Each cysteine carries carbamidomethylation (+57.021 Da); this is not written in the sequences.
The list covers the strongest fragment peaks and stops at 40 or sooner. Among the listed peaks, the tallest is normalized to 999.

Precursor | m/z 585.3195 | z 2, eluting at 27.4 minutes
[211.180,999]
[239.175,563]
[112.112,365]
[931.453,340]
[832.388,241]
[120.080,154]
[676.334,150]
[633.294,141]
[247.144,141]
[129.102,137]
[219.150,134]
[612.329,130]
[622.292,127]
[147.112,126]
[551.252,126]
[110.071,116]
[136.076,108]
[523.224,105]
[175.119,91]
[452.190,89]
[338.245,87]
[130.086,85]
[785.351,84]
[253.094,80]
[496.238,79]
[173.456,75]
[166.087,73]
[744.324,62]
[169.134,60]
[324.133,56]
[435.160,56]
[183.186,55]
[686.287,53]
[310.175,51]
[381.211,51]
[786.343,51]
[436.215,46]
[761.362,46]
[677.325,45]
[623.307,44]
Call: (+26)-VLVAQHDAYK
Confidence in the match: good
Mods: an acetaldehyde adduct on the N-terminus | Monoisotopic mass: 1168.6241 Da | Explained intensity: 60% | Backbone bonds with an ion: 8 of 9 | Protein match: Electron transfer flavoprotein subunit alpha, mitochondrial (Etfa, Q99LC5) | Organism: Mus musculus | Measured neutral mass: 1168.624 Da
Identified fragments: 110.071 = imm H, 129.102 = y(1)-H2O, 130.086 = y(1)-NH3, 136.076 = imm Y, 147.112 = y(1), 211.180 = a(2), 239.175 = b(2), 253.094 = int(HD), 310.175 = y(2), 338.245 = b(3), 381.211 = y(3), 452.190 = int(AQHD), 496.238 = y(4), 633.294 = y(5), 744.324 = y(6)-NH3, 761.362 = y(6), 832.388 = y(7), 931.453 = y(8)

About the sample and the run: Sample source (organism): Mus musculus. Sample details: material: cerebral cortex; treatment: naive (no nerve injury); fraction: 5. Protease used: trypsin. Acquisition: HCD on Orbitrap Fusion.